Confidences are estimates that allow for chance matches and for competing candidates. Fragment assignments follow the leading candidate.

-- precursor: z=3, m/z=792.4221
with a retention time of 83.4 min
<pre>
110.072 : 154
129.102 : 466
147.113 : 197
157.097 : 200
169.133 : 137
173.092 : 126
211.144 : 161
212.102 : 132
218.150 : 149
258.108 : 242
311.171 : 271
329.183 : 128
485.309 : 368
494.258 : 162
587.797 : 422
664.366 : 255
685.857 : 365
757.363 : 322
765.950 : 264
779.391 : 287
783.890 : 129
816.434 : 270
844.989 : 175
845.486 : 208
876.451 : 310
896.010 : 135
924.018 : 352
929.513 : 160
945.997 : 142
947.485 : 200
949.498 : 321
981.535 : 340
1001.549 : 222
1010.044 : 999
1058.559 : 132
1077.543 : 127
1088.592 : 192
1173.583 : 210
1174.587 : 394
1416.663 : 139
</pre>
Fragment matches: y1 +K = 147.113 | y13++ = 765.950 | y15++ +SA = 844.989 | y17++ +GT = 924.018 | y18++ +N(deam) = 981.535 | y19++ +G = 1010.044 | b3 +EAG = 258.108 | y1-H2O = 129.102 | a2 = 173.092 | y15++ 13C = 845.486
Match: EAGVGN(deam)GTSAPVRLPFSGFRVQK (90%)
Modifications: deamidation on N6 | Formula: C105H167N31O32 | Calculated monoisotopic mass: 2374.2393 Da | Protein match: m7GpppX diphosphatase (Dcps, Q9DAR7) | Species: Mus musculus | Precursor neutral mass: 2374.244 Da

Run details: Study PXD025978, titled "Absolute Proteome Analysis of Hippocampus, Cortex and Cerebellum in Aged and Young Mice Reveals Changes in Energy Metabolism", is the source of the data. The sample is from Mus musculus. Brain regions lysed in SDS; MED FASP digestion with LysC then trypsin without cysteine alkylation; LC-MS/MS on Q Exactive HF; MaxQuant analysis with total protein approach quantification. Recorded for this sample: strain: C57BL/10J; extract: SDS lysate, MED FASP LysC and trypsin digest. The peptides result from digestion with trypsin. Note that the data were acquired on Q Exactive HF with HCD fragmentation.